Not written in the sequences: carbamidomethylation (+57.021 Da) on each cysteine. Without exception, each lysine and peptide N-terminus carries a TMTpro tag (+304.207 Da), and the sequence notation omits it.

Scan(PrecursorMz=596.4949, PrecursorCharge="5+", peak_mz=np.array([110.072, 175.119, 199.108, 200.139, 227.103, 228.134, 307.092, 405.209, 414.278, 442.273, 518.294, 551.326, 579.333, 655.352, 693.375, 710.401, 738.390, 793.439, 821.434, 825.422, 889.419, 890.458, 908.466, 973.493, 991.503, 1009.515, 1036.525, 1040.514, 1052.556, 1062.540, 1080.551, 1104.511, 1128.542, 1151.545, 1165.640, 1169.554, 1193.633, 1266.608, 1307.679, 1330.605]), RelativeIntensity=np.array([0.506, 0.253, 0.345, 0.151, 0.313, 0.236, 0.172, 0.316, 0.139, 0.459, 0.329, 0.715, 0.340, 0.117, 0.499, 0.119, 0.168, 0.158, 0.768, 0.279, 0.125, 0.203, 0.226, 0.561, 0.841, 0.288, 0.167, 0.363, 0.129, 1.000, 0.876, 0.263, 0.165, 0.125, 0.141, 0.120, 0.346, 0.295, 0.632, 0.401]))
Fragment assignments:
ion	m/z
immonium H	110.072
y1	175.119
int(PE-CO)	199.108
int(IN-CO)	200.139
int(PE)	227.103
int(IN)	228.134
y3	405.209
a1	414.278
b1	442.273
y4	518.294
b2	579.333
y5	655.352
b3	693.375
y6-CH4SO	738.390
a4	793.439
b4	821.434
y7-CH4SO	825.422
y7	889.419
b5-H2O	890.458
b5	908.466
b6-H2O	991.503
b6	1009.515
b16-H2O^2+	1036.525
y9-CH4SO	1040.514
a7	1052.556
b7-H2O	1062.540
b7	1080.551
y9	1104.511
a8	1165.640
y10-CH4SO	1169.554
b8	1193.633
y11-CH4SO	1266.608
b9	1307.679
y11	1330.605
What it could be:
- HHNQSTAINLNNPESQSM[Oxidation]HLETR [99%]
Modifications: oxidation on M18; Calculated mass: 2977.4385 Da; Error: -0.1 ppm; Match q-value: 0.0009; Species: Homo sapiens; Observed mass: 2977.438 Da; Order taken from the database: L10-N12, P13-E14, S15-Q16, S17-M18, E21-T22

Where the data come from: The material is from Homo sapiens. Sample conditions: strain: HepaRG. The proteins had been digested by trypsin.